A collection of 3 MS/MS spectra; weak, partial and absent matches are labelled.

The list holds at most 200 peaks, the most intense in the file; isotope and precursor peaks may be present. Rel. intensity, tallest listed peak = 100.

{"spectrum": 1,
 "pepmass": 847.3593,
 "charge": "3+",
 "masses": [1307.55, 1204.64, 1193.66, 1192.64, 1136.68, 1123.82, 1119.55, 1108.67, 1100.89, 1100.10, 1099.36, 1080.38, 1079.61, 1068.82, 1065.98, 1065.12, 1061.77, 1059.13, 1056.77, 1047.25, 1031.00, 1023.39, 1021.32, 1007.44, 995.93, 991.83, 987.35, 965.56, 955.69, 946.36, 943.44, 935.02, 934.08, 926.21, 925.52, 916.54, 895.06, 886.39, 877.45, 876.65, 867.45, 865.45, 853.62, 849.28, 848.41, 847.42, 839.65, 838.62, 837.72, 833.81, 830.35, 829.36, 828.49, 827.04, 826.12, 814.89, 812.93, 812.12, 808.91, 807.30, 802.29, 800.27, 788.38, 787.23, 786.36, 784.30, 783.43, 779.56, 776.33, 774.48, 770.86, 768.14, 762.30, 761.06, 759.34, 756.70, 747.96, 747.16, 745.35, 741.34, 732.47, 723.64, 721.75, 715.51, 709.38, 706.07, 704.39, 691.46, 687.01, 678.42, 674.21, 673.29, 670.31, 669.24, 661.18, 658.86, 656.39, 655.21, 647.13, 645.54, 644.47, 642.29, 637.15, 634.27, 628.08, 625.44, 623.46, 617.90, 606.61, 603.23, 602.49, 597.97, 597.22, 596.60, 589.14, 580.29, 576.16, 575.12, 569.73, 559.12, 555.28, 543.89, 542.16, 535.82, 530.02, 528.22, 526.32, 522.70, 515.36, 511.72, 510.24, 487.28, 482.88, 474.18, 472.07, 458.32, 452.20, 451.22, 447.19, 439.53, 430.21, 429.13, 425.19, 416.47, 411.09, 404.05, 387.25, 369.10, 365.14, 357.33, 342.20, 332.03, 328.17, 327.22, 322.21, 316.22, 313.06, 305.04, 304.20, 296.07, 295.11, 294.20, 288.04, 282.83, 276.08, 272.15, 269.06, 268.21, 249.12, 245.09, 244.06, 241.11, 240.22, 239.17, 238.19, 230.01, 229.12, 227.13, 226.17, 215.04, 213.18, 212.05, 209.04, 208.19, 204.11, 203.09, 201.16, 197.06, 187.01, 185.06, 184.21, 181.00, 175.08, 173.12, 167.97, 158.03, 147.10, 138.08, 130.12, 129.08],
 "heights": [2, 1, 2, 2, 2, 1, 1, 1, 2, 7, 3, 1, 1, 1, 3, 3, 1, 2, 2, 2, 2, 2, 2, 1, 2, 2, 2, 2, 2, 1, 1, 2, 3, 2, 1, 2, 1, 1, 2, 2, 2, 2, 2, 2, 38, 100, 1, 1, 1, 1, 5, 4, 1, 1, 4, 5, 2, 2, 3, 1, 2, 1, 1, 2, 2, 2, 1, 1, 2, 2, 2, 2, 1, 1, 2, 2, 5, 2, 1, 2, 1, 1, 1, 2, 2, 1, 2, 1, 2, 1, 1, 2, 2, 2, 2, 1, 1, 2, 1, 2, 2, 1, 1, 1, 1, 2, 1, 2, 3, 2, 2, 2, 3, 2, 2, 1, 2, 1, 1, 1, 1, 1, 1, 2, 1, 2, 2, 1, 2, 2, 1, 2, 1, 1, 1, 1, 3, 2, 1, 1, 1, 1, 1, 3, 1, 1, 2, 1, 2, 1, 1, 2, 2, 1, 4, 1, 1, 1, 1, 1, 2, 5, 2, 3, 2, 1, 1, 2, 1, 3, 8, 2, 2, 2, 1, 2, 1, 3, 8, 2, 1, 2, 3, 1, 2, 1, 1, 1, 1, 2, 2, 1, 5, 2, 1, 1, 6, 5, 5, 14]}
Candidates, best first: {"DKS[+79.9663]FDDEESVDGN[+0.9840]RPSSAASAFK": "60%", "DKS[+79.9663]FDDEESVDGNRPSSAASAFK at M+1": "30%"}
A deamidated peptide is hard to tell from a heavier isotope of the unmodified one.
Peak annotations (first sequence):
y(1)-H2O: 129.08
b(2)-H2O: 226.17
b(2): 244.06
y(21)-H3PO4++: 1100.10
y(1): 147.10
y(2): 294.20
precursor-H3PO4+++: 814.89
y(15)++: 747.96
y(4): 452.20
y(11): 1136.68
y(14)++: 704.39
b(5): 673.29
y(9): 865.45
y(3): 365.14
b(3): 411.09

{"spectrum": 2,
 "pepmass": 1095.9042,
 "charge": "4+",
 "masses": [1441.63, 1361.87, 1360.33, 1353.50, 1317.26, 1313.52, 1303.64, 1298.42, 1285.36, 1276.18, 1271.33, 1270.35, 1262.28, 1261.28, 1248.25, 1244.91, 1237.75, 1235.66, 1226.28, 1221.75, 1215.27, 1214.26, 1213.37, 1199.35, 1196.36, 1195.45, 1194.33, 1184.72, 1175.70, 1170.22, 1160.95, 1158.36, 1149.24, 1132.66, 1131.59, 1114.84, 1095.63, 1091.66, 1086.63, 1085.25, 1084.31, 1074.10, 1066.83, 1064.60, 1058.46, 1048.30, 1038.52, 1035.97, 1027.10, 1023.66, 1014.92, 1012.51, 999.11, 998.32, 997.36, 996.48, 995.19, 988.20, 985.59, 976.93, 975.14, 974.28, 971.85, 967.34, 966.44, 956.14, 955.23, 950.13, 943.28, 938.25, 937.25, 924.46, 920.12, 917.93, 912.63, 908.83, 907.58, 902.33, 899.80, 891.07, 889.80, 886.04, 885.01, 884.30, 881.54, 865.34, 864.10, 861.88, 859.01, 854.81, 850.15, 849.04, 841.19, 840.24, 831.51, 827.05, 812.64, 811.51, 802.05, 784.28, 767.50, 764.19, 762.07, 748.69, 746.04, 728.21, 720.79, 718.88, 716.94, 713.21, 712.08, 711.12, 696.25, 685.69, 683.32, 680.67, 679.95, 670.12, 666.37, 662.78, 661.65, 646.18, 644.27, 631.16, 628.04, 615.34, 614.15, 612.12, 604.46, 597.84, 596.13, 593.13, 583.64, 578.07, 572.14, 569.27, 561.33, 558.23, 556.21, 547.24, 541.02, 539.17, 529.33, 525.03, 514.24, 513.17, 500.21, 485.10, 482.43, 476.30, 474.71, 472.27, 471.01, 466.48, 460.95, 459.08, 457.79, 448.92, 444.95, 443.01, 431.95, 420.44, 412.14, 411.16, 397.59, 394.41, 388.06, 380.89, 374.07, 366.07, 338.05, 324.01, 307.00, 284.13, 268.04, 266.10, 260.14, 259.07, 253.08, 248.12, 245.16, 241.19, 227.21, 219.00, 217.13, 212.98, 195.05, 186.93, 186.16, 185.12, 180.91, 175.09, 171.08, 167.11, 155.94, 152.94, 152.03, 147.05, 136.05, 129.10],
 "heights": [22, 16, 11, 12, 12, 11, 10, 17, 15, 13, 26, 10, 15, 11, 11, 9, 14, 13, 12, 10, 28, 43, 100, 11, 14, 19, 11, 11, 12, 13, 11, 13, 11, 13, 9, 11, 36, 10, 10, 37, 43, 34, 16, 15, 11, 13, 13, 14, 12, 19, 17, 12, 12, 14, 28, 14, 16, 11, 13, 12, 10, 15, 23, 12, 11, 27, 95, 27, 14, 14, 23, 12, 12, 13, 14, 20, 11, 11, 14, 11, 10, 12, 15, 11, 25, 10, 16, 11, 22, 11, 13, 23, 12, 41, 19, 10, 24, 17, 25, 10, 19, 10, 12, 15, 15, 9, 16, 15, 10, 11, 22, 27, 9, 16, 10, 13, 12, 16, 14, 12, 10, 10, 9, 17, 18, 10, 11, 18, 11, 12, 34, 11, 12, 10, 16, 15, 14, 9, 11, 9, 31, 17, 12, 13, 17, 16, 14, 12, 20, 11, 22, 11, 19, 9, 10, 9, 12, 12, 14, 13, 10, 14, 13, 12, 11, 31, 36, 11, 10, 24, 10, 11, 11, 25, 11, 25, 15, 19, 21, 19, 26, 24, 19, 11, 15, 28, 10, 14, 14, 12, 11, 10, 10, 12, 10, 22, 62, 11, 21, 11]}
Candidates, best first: {"DLHDDDEDEEM[+15.9949]AETADGDSMNVEESSQGSTT[+79.9663]S[+79.9663]DHLQHK": "15%", "DLHDDDEDEEM[+15.9949]AETADGDSMNVEESSQGS[+79.9663]TT[+79.9663]SDHLQHK": "10%", "DLHDDDEDEEM[+15.9949]AETADGDSMNVEESSQGS[+79.9663]TTS[+79.9663]DHLQHK": "5%", "DLHDDDEDEEM[+15.9949]AETADGDSMNVEESSQGS[+79.9663]T[+79.9663]TSDHLQHK": "5%"}
The doubt is over which residue is modified.
Peak annotations (first sequence):
b(10): 1213.37
b(8): 955.23
b(10) isotope: 1214.26
b(9): 1084.31
b(7): 840.24
b(9) isotope: 1085.25
b(5): 596.13
b(6): 711.12
b(8) isotope: 956.14
y(2)-H2O: 266.10
y(2): 284.13
b(3): 366.07
b(8)-H2O: 937.25
b(8)-H2O isotope: 938.25
y(3): 412.14
b(7) isotope: 841.19
y(10): 1313.52
y(1): 147.05
b(11) or y(24)++: 1360.33

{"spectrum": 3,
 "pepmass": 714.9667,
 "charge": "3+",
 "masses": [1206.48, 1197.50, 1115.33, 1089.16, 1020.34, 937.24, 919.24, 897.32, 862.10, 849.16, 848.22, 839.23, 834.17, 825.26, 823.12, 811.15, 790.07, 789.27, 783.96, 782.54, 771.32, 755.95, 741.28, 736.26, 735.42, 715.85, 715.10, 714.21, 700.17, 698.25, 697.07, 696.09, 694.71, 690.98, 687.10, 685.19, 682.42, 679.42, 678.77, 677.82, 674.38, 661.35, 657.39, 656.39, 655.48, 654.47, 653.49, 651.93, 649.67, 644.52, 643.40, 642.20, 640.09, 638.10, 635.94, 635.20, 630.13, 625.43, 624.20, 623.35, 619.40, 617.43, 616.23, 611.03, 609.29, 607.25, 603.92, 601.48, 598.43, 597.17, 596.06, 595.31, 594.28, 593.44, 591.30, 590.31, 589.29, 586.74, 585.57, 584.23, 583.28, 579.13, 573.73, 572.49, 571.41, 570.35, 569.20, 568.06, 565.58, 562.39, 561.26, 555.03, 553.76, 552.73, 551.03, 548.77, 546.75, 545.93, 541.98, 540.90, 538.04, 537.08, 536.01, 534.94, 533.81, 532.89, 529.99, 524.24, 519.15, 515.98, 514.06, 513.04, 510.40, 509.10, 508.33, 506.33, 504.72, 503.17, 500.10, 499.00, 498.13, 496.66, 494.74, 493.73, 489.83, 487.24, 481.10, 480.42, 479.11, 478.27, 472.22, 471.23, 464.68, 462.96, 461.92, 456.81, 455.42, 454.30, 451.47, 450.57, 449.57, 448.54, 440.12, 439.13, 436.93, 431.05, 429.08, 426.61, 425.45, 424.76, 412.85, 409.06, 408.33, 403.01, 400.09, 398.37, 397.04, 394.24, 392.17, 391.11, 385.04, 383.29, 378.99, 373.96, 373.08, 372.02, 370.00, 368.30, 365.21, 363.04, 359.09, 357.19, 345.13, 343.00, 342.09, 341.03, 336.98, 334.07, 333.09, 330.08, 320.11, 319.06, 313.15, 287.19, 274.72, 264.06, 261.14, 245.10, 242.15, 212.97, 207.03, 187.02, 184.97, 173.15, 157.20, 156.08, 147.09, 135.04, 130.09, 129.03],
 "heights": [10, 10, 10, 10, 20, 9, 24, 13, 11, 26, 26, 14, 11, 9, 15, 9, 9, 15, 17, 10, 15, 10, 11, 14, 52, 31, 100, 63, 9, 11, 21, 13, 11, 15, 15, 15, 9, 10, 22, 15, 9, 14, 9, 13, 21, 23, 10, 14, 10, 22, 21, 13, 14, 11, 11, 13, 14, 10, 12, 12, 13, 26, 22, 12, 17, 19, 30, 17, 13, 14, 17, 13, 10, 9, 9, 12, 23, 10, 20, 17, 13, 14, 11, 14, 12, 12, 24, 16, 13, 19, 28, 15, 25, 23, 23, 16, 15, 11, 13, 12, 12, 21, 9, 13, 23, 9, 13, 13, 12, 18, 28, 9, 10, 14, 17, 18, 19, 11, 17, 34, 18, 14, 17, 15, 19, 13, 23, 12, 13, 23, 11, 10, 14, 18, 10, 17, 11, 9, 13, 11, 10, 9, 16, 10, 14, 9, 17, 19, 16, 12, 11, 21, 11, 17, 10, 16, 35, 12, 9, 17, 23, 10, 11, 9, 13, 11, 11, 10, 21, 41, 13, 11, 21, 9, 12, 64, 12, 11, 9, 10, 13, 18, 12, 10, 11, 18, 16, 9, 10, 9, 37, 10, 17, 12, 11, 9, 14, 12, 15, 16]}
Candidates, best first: {"TGRDS[+79.9663]PENGETAIGAEDSEK": "80%", "T[+79.9663]GRDSPENGETAIGAEDSEK": "20%"}
The doubt is over which residue is modified.
Peak annotations (first sequence):
y(7): 735.42
y(3): 363.04
y(12)++: 603.92
y(8): 848.22
y(9): 919.24
y(4): 478.27
y(10): 1020.34
y(5): 607.25
b(7): 823.12
y(1): 147.09
b(8)-H3PO4: 839.23
y(7) isotope: 736.26
y(12): 1206.48
b(8): 937.24

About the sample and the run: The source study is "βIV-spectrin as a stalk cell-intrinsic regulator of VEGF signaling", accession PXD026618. Biological source: Mus musculus. Note that the instrument was Orbitrap Fusion Lumos. Fragment m/z values are accurate only to about 0.5.